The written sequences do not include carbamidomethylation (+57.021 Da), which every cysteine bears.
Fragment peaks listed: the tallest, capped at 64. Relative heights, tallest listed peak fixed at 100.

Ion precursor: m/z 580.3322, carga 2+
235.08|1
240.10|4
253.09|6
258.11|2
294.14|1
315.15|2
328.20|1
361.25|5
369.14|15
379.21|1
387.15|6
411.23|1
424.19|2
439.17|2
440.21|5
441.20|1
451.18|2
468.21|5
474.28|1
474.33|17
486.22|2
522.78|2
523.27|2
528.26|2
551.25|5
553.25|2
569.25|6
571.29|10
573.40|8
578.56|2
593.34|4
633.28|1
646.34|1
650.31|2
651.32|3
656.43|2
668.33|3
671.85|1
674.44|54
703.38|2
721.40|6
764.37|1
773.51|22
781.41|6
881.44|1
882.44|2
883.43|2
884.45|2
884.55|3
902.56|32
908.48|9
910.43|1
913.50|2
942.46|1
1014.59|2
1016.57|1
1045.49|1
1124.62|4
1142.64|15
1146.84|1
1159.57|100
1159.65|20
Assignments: b2-H2O (240.10), b2 (258.11), y2 (361.25), b3-H2O (369.14), b3 (387.15), b4-H2O (468.21), y3 (474.33), b4 (486.22), b5-H2O (569.25), y4 (573.40), y5-H2O (656.43), b6-H2O (668.33), y5 (674.44), y6 (773.51), b7-H2O (781.41), y7-H2O (884.55), y7 (902.56), precursor (1159.65)
Putative peptide: EQEVTVLK[hydroxyisobutyryl]K, 90%
Mods: hydroxyisobutyrylation on K8
Elemental formula: C51H90N12O18
Calculated mass: 1158.6496 Da
Bond coverage: 6 of 8
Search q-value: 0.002
Organism: Mus musculus

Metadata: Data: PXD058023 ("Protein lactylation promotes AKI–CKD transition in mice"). Sampled organism(s): Mus musculus. Sample details: material: kidney. The peptides come from proteins digested with trypsin. The spectra were recorded on timsTOF Pro. The peak lists were processed by MaxQuant, which moves fragments of known charge to their 1+ m/z.